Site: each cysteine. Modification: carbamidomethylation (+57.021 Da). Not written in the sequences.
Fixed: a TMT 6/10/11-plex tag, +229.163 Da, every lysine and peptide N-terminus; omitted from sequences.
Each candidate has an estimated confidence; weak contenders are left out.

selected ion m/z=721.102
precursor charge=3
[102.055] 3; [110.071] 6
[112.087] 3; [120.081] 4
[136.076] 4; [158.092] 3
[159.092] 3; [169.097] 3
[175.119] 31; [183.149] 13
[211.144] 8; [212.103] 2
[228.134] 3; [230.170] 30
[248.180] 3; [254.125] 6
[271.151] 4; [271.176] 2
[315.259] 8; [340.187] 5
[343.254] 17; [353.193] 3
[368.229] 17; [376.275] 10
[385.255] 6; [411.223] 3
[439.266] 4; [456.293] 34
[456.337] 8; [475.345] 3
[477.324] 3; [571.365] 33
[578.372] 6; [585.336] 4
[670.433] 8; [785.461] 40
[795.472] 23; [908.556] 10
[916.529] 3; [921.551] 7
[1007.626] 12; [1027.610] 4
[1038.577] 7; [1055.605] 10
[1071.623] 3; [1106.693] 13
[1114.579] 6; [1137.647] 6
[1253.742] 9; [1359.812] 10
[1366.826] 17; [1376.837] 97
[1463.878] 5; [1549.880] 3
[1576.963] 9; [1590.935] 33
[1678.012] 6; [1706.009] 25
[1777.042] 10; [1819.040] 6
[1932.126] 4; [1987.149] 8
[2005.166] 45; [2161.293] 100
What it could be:
1. LLDVDNRVVLPIEAPIR: 99%
Modifications: only the fixed ones
Chemical formula: C95[13C]4H170N25[15N]O27
Explained intensity: 84%
Cleavages seen: 14 of 16
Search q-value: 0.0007
Species: Homo sapiens
Annotated peaks:
y1+ 175.119
y3+ 385.255
y4+ 456.293
y5+ 585.336
y7+ 795.472
y8+ 908.556
y9+ 1007.626
y10+ 1106.693
y12+ 1376.837
y14+ 1590.935
y16+ 1819.040
b1+ 343.254
b2+ 456.337
b3+ 571.365
b4+ 670.433
b5+ 785.461
b7+ 1055.605
b9+ 1253.742
b10+ 1366.826
b11+ 1463.878
b12+ 1576.963
b13+ 1706.009
b14+ 1777.042
y1-NH3+ 158.092
y2-NH3+ 271.176
y3-NH3+ 368.229
y4-NH3+ 439.266
y12-NH3+ 1359.812
b7-NH3+ 1038.577
b8-NH3+ 1137.647
a1+ 315.259
a7+ 1027.610
a13+ 1678.012
precursor+ 2161.293
int AP 169.097
int LP-CO 183.149
int LP 211.144
int NR 271.151
int PIE 340.187
int PIEA 411.223
imm E 102.055
imm R-NH3 112.087
cleaved tag 230.170

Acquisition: Source organism: Homo sapiens. Enzymatic digestion was performed using trypsin. Instrument used: Q Exactive HF-X. Fragment m/z values are singly charged equivalents where a charge could be assigned, and as recorded otherwise.